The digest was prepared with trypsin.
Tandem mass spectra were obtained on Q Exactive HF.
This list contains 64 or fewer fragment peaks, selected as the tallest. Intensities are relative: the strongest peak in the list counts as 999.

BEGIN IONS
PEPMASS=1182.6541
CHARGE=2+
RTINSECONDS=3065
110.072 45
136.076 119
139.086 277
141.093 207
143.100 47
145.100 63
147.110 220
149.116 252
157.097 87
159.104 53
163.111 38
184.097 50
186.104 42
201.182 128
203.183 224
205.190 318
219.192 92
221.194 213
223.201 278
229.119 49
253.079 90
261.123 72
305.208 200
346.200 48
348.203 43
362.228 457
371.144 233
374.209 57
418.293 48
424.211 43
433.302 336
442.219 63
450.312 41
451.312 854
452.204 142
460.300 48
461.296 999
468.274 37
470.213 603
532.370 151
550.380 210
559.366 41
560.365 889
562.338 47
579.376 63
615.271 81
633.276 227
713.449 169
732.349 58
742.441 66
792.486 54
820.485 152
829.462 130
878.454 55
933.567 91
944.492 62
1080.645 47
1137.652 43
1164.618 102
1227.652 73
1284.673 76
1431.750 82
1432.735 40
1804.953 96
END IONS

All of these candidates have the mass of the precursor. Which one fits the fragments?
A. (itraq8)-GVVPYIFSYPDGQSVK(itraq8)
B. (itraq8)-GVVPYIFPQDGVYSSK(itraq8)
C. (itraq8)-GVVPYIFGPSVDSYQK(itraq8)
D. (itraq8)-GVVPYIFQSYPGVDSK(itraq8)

C
Looking at matched b and y ions, we get 11 for A, 10 for B, 16 for C and 10 for D.

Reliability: 99%
Assigned peaks: 461.296 b2; 560.365 b3; 451.312 y1; 362.228 b1; 433.302 a2; 820.485 b5; 532.370 a3; 829.462 y4; 136.076 immonium Y; 1804.953 y13; 933.567 b6; 1431.750 y10; 1284.673 y9; 1227.652 y8; 261.123 internal PY; 742.441 y3; 579.376 y2; 944.492 y5; 374.209 internal PYI; 792.486 a5; 1080.645 b7; 1137.652 b8